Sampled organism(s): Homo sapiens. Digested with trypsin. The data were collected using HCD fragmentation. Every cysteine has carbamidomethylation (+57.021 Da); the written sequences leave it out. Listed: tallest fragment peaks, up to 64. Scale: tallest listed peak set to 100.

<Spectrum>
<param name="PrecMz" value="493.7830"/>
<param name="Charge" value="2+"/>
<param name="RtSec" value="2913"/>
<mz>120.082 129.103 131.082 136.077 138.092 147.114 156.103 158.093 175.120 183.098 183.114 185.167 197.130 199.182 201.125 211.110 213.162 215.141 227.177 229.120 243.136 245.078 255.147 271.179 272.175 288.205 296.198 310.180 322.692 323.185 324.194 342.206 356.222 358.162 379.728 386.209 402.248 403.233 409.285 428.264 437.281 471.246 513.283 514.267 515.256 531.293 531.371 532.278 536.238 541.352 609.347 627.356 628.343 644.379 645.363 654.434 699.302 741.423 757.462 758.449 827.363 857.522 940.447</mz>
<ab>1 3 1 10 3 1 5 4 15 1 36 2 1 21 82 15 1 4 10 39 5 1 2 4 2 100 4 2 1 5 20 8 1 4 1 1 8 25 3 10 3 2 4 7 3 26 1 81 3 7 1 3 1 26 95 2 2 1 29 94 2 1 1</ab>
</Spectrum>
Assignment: EVLLEN(+0.98)LR (more likely than not, 70%); alternatively EVILEN(+0.98)IR (less likely, 30%)
Neutral mass: 985.551 Da
Identified fragments for the first candidate: [(288.205, "y2"), (645.363, "y5"), (758.449, "y6"), (201.125, "a2"), (532.278, "y4"), (229.120, "b2"), (403.233, "y3"), (199.182, "int. LL-CO"), (324.194, "b3-H2O"), (211.110, "b2-H2O"), (175.120, "y1"), (227.177, "int. LL"), (342.206, "b3"), (514.267, "y4-H2O"), (243.136, "int. LE"), (323.185, "y5(2+)"), (271.179, "y2-NH3"), (358.162, "int. LEN(+0.98)"), (215.141, "int. LE-CO"), (158.093, "y1-NH3"), (437.281, "b4-H2O"), (515.256, "y4-NH3"), (627.356, "y5-H2O"), (471.246, "int. LLEN(+0.98)"), (185.167, "int. VL-CO"), (213.162, "int. VL"), (356.222, "int. LLE"), (741.423, "y6-NH3"), (857.522, "y7"), (379.728, "y6(2+)"), (386.209, "y3-NH3"), (245.078, "int. EN(+0.98)")]